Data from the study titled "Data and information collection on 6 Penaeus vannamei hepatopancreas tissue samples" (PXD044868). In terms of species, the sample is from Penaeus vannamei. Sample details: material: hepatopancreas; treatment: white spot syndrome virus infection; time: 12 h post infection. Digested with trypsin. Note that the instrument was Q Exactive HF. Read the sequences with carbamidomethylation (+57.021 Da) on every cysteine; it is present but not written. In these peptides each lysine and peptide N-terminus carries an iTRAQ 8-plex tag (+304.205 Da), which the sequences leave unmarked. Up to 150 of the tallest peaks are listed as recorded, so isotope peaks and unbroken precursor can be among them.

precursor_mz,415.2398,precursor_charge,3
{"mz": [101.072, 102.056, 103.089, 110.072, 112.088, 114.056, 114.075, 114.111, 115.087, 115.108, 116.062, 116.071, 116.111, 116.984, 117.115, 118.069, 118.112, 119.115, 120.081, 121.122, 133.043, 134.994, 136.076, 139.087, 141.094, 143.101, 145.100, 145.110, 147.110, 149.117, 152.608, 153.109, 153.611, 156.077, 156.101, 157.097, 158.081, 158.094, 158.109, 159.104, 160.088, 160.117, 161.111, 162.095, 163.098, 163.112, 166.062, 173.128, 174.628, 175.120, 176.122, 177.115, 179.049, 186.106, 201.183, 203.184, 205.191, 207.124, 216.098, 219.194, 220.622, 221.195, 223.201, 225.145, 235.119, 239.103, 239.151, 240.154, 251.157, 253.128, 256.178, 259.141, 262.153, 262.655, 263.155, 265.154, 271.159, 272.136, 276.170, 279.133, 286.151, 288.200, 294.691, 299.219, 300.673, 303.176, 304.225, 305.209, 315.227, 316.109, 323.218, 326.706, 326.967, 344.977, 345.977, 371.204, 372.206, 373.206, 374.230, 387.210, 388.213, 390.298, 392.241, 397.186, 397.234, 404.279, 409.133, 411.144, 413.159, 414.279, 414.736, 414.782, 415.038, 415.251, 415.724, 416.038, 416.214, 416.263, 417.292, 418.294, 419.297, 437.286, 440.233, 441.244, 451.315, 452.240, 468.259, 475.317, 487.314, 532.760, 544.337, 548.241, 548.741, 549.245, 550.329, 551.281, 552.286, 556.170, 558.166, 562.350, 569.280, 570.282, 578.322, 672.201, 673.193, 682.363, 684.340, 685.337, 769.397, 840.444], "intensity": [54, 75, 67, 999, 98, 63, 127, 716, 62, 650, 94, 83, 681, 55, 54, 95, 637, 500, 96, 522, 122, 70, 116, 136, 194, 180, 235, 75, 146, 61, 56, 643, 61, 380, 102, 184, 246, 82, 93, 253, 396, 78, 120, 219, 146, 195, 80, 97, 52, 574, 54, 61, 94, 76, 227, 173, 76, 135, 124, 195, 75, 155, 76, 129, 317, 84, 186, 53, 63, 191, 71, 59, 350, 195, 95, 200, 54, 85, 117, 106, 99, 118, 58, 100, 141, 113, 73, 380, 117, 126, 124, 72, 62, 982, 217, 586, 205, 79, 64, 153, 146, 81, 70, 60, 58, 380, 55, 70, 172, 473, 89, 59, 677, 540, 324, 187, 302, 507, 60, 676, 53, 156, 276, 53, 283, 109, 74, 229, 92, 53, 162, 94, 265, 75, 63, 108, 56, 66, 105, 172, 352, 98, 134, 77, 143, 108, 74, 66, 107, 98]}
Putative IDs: {"VASIEHQR": "99%"}
Formula: C46[13C]7H90N17[15N]O16 | Intensity explained: 29% | Bonds covered: 7 of 7 | Protein match: Titin (C7M84_010820, A0A3R7NZ48) | Protein positions: 277-284 | Organism: Penaeus vannamei
Peak labels: [(101.072, "immonium Q"), (102.056, "immonium E"), (110.072, "immonium H"), (112.088, "immonium R-NH3"), (114.111, "reporter"), (115.108, "reporter"), (116.111, "reporter"), (117.115, "reporter"), (118.112, "reporter"), (119.115, "reporter"), (121.122, "reporter"), (158.094, "y1-NH3"), (175.120, "y1"), (176.122, "y1 M+1"), (220.622, "y3++"), (286.151, "y2-NH3"), (303.176, "y2"), (404.279, "b1"), (440.233, "y3"), (475.317, "b2"), (544.337, "b3-H2O"), (562.350, "b3"), (569.280, "y4"), (570.282, "y4 M+1"), (682.363, "y5"), (769.397, "y6"), (840.444, "y7")]